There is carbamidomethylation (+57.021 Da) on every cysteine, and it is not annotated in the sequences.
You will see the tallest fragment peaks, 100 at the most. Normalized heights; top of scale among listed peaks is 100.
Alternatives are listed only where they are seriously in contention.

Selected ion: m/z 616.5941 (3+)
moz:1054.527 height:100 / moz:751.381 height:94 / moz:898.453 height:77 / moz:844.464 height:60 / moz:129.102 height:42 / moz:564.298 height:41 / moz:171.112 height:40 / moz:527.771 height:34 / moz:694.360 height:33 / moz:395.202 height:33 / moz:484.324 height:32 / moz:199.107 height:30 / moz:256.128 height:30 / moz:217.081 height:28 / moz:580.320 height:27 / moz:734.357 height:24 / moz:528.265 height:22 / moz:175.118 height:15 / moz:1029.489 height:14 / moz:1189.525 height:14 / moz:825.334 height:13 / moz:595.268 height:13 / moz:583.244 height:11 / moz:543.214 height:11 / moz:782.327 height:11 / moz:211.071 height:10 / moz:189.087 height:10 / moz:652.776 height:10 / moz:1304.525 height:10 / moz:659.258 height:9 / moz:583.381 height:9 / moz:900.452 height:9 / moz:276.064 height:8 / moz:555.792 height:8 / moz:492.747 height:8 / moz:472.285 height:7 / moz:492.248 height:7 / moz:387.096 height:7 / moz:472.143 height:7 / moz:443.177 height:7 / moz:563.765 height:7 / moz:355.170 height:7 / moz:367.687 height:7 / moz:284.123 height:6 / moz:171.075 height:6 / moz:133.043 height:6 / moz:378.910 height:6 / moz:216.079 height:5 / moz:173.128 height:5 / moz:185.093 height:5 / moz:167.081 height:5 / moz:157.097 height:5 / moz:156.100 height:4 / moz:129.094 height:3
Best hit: TPSEEDCMFGNGKGYR
Conf.: 99%
Mods: only the fixed ones
Precursor mass error: -0.5 ppm
Intensity explained: 49%
Taxon: Homo sapiens
Neutral mass: 1846.760 Da
Stretches of unproven order: T1-P2, S3-E5, G12-K13, G14-Y15
What each peak is:
- 133.043: imm(C(cam))
- 157.097: internal PS-CO
- 167.081: internal PS-H2O
- 171.112: a2
- 175.118: y1
- 185.093: internal PS
- 189.087: internal SE-CO
- 199.107: b2
- 217.081: internal SE
- 276.064: internal DC
- 395.202: y3
- 443.177: internal PSEE
- 580.320: y5
- 595.268: y10++
- 652.776: y11++
- 694.360: y6
- 734.357: y7-NH3
- 751.381: y7
- 825.334: y14++
- 898.453: y8
- 1029.489: y9
- 1189.525: y10

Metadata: The origin of the sample is Homo sapiens. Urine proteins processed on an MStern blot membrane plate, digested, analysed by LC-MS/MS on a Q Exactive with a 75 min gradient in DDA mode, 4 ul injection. Experimental condition: material: urine; method: MStern blot, Q Exactive, 75 min gradient, DDA. Fragmentation type: HCD.